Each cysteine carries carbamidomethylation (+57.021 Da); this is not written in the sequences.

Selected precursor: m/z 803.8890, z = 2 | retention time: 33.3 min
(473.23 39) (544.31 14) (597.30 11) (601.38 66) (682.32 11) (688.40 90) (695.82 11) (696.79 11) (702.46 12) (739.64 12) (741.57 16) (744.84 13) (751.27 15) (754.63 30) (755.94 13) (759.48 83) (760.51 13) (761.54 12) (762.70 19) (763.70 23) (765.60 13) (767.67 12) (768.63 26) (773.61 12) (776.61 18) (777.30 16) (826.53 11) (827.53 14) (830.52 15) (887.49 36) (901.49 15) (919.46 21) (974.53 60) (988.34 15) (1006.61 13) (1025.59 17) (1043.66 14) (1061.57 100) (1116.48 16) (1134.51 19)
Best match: SEESLSSQASGAGLQR 0.99
Mods: none
Mass error: +2.5 ppm
Neutral mass: 1605.763 Da
Labelled peaks: y4 = 473.23, y5 = 544.31, y6 = 601.38, y7 = 688.40, y8 = 759.48, y9 = 887.49, y10 = 974.53, y11 = 1061.57, b9 = 919.46, b12 = 1134.51, b9-18 = 901.49, b12-18 = 1116.48

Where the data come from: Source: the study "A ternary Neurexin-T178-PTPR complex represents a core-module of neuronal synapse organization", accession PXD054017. Species in the dataset: Mus musculus and Rattus norvegicus. The sample: material: brain membrane fraction; treatment: affinity purification with anti-RTN4R; method: Orbitrap Elite, CID top10. Digestion: trypsin. Fragment masses are of low resolution, good to about 0.5 m/z.